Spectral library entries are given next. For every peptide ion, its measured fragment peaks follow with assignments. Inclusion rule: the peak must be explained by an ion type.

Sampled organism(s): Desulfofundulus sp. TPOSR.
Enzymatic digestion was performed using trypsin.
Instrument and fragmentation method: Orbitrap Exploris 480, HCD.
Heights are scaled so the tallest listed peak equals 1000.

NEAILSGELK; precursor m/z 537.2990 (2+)
1) 102.055; 235 = Imm-E
2) 129.103; 106 = y_1-H2O
3) 147.114; 93 = y_1
4) 157.134; 142 = internal AI-CO
5) 185.129; 104 = internal AI
6) 187.072; 39 = internal GE
7) 201.089; 67 = internal EA
8) 216.099; 529 = a_2
9) 226.083; 213 = b_2-H2O
10) 227.067; 62 = b_2-NH3
11) 243.135; 114 = internal EL
12) 244.094; 804 = b_2
13) 256.094; 43 = internal SGE-H2O
14) 260.199; 192 = y_2
15) 274.105; 83 = internal SGE
16) 298.105; 122 = b_3-NH3
17) 315.132; 625 = b_3
18) 387.190; 139 = internal LSGE
19) 428.215; 94 = b_4
20) 446.267; 160 = y_4
21) 533.295; 539 = y_5
22) 646.381; 944 = y_6
23) 759.465; 670 = y_7
24) 830.504; 1000 = y_8
25) 959.546; 49 = y_9
Conf.: 0.99